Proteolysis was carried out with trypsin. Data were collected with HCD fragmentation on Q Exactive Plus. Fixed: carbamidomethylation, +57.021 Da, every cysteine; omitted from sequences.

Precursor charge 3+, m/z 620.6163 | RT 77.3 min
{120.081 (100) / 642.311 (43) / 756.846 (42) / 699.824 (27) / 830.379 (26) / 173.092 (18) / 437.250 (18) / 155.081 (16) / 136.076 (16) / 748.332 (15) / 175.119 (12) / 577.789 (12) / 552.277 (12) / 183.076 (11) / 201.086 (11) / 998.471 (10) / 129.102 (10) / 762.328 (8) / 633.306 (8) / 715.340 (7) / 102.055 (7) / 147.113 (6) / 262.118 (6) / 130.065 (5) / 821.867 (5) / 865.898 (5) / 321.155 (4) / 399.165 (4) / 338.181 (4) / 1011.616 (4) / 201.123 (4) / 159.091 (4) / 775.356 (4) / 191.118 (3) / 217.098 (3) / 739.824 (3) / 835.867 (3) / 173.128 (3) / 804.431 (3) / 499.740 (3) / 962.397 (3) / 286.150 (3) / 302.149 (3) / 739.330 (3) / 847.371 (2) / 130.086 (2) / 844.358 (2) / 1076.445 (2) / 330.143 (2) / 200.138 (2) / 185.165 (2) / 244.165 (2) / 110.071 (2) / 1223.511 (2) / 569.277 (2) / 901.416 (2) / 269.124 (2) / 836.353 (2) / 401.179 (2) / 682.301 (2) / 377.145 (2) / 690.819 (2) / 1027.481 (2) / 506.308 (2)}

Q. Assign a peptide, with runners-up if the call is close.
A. EAFNDERPWYDVYR
Confidence: confident

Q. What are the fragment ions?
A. 102.055 [a1]; 120.081 [imm. F]; 136.076 [imm. Y]; 159.091 [imm. W]; 173.092 [a2]; 175.119 [y1]; 183.076 [b2-H2O]; 201.086 [b2]; 262.118 [internal FN]; 286.150 [internal ER]; 321.155 [y2-NH3]; 330.143 [b3-H2O]; 338.181 [y2]; 377.145 [internal FND]; 401.179 [internal DER]; 437.250 [y3]; 499.740 [y7²⁺]; 552.277 [y4]; 569.277 [y8-NH3²⁺]; 577.789 [y8²⁺]; 633.306 [y9-H2O²⁺]; 642.311 [y9²⁺]; 690.819 [y10-H2O²⁺]; 699.824 [y10²⁺]; 715.340 [y5]; 748.332 [y11-NH3²⁺]; 756.846 [y11²⁺]; 821.867 [y12-NH3²⁺]; 830.379 [y12²⁺]; 844.358 [b7-H2O]; 865.898 [y13²⁺]; 901.416 [y6]; 998.471 [y7]

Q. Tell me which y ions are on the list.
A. y1, y2, y3, y4, y5, y6, y7, y8, y9, y10, y11, y12 and y13.

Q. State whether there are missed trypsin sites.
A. None were missed.